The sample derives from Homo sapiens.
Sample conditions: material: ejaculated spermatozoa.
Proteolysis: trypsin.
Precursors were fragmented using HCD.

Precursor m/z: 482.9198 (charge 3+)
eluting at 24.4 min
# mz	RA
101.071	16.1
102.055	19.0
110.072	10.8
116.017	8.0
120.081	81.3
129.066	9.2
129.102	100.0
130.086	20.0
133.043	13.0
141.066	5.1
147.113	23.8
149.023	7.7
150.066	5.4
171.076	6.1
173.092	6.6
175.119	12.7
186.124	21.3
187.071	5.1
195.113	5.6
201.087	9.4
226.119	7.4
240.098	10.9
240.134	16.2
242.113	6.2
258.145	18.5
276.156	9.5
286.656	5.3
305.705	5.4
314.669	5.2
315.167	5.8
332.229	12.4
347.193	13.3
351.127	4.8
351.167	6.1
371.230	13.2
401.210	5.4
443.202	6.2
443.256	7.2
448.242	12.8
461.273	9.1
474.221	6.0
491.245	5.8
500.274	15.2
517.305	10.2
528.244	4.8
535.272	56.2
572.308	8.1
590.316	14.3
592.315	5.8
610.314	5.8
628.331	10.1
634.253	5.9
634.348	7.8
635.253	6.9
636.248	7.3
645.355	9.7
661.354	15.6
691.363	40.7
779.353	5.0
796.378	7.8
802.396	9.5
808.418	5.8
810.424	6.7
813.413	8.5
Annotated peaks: 147.113: y1+, 276.156: y2+, 347.193: y3+, 448.242: y4+, 535.272: y5+, 691.363: y7+, 258.145: b2+, 371.230: b3+, 500.274: b4+, 628.331: b5+, 314.669: b5++, 813.413: b7+, 129.102: y1-H2O+, 130.086: y1-NH3+, 802.396: y8-NH3+, 401.210: y8-H2O++, 240.134: b2-H2O+, 796.378: b7-NH3+, 101.071: Imm-Q, 102.055: Imm-E
Candidates: {"KELEQQGVSTAEK": 0.99}
PTMs: none; Calculated monoisotopic mass: 1445.7362 Da; Precursor mass error: +1.0 ppm; Explained intensity: 50%; Protein's organism: Homo sapiens; Neutral mass: 1445.738 Da; Order taken from the database: K1-E2